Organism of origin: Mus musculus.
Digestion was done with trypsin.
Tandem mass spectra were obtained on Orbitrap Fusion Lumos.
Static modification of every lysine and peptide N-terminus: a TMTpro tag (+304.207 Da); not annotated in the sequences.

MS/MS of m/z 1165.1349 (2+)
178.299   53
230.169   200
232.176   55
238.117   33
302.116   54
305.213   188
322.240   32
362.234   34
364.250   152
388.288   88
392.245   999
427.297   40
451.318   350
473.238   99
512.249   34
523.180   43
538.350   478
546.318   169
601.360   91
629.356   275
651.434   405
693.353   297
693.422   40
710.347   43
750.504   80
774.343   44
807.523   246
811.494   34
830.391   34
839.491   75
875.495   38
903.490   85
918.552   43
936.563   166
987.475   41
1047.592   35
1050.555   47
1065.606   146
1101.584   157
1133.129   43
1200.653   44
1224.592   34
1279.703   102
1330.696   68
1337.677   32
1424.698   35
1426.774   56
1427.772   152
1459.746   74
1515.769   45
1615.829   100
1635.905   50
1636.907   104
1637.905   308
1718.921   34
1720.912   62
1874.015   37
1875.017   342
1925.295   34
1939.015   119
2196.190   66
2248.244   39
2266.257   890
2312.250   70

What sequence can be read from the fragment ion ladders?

A precursor at m/z 1165.1349 with charge 2+ means a neutral mass of 2328.255 Da.

y ladder, starting at 19.018 for water plus a proton, read from the C-terminus:
y1 451.318: +432.300 = K(+304.21)
y2 538.350: +87.032 = S
y3 651.434: +113.084 = L/I
y4 750.504: +99.070 = V
y5 807.523: +57.019 = G
y6 936.563: +129.040 = E
y7 1065.606: +129.043 = E
y9 1279.703: +214.097 = possibly D + V
y10 1426.774: +147.071 = F
y12 1636.907: +210.133 = possibly L/I + P
The gap from the last y ion to the whole peptide (MH+) is 692.36, which corresponds to a gap of unknown composition

Starting from a proton (1.007), the b series reads from the N-terminus:
b1 392.245: +391.238 = S with the terminal +304.21
b3 546.318: +154.073 = possibly G + P
b4 693.353: +147.035 = M(+15.99)
b6 903.490: +210.137 = possibly L/I + P
b7 1050.555: +147.065 = F

Together the steps give S(154.073 Da)M(ox)(210.137 Da)F(214.097 Da)EEGVLSK, with each open stretch written as its mass. I and L are not distinguished.

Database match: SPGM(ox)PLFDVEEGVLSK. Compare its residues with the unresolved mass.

The gap of 154.073 is PG, calculated 154.074.
The gap of 210.137 is PL, calculated 210.137.
The gap of 214.097 is DV, calculated 214.095.
Peptide mass: 2328.253 Da (calculated).

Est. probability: 0.99
Peak annotations: 302.116 internal PGM(ox) | 305.213 tag ion | 364.250 a1 | 392.245 b1 | 451.318 y1 | 473.238 internal PLFD | 512.249 internal PGM(ox)PL | 538.350 y2 | 546.318 b3 | 629.356 b4-CH4SO | 651.434 y3 | 693.353 b4 | 750.504 y4 | 807.523 y5 | 839.491 b6-CH4SO | 875.495 a6 | 903.490 b6 | 918.552 y6-H2O | 936.563 y6 | 1047.592 y7-H2O | 1050.555 b7 | 1065.606 y7 | 1101.584 b8-CH4SO | 1133.129 parent-CH4SO 2+ | 1200.653 b9-CH4SO | 1279.703 y9 | 1426.774 y10 | 1515.769 b12-CH4SO | 1636.907 y12 | 1874.015 y15-CH4SO